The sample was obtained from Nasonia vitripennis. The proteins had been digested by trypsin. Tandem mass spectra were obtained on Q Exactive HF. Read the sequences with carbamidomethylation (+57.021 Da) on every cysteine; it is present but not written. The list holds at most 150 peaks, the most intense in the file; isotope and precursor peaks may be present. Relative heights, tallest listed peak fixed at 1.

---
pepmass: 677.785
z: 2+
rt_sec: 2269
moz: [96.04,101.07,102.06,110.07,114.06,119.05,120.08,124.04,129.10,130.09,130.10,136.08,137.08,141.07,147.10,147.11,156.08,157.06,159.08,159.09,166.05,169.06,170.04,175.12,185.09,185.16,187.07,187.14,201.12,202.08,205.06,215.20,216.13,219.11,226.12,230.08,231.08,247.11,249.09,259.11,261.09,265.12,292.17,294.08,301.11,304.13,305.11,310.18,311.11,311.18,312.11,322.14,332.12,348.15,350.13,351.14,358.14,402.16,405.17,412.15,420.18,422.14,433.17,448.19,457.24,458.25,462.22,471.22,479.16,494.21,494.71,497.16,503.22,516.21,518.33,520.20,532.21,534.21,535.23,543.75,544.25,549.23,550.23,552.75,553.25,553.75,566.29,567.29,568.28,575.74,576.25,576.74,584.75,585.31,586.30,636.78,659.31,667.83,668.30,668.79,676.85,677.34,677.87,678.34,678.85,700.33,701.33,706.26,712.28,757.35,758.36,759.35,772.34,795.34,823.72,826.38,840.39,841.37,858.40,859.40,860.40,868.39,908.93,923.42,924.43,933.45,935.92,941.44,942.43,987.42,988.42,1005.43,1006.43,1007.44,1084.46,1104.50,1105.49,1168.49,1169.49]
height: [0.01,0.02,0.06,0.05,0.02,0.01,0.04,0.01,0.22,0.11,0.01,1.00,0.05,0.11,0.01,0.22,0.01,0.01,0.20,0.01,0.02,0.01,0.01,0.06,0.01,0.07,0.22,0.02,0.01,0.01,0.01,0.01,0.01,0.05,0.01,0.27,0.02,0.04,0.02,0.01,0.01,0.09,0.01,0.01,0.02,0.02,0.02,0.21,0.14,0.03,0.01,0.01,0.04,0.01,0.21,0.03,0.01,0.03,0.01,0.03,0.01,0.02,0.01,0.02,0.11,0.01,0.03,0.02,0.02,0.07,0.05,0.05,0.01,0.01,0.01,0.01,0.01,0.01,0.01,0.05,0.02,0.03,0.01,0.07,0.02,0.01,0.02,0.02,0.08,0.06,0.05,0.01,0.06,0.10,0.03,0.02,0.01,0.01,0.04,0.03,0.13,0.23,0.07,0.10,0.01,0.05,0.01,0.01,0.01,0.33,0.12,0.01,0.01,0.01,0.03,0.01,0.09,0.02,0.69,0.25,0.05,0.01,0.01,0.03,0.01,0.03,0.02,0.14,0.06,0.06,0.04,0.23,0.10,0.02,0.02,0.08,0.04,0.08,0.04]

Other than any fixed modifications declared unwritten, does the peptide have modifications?
Yes. Mods: oxidation on M4.

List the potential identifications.
GEYM(ox)TGDQFYK - 99%

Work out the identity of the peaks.
101.07	Q immonium
102.06	E immonium
120.08	F immonium
129.10	y1-H2O
130.09	y1-NH3
130.10	y1-H2O isotope
136.08	Y immonium
137.08	Y immonium isotope
147.11	y1
159.08	a2
169.06	b2-H2O
187.07	b2
249.09	internal M(ox)T
292.17	y2-H2O
301.11	internal GDQ
310.18	y2
311.11	internal YM(ox)
311.18	y2 isotope
312.11	internal YM(ox) isotope
322.14	a3
332.12	b3-H2O
350.13	b3
351.14	b3 isotope
402.16	internal TGDQ
412.15	internal YM(ox)T
433.17	b4-CH4SO
457.24	y3
458.25	y3 isotope
471.22	y8-CH4SO++
479.16	b4-H2O
494.21	y8-H2O++
494.71	y8-H2O++ isotope
497.16	b4
503.22	y8++
552.75	y9-CH4SO++
553.25	y9-CH4SO++ isotope
553.75	y9-CH4SO++ 2nd isotope
567.29	y4-H2O
568.28	y4-NH3
575.74	y9-H2O++
576.25	y9-H2O++ isotope
576.74	y9-H2O++ 2nd isotope
584.75	y9++
700.33	y5
701.33	y5 isotope
757.35	y6
758.36	y6 isotope
759.35	y6 2nd isotope
840.39	y7-H2O
841.37	y7-NH3
858.40	y7
859.40	y7 isotope
860.40	y7 2nd isotope
941.44	y8-CH4SO
942.43	y8-CH4SO isotope
987.42	y8-H2O
988.42	y8-H2O isotope
1005.43	y8
1006.43	y8 isotope
1007.44	y8 2nd isotope
1104.50	y9-CH4SO
1168.49	y9
1169.49	y9 isotope

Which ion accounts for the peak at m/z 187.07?
mz=187.07; ion=b2; description=the first 2 residues (GE), charge 1+

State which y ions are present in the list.
y1, y2, y3, y5, y6, y7, y8 and y9.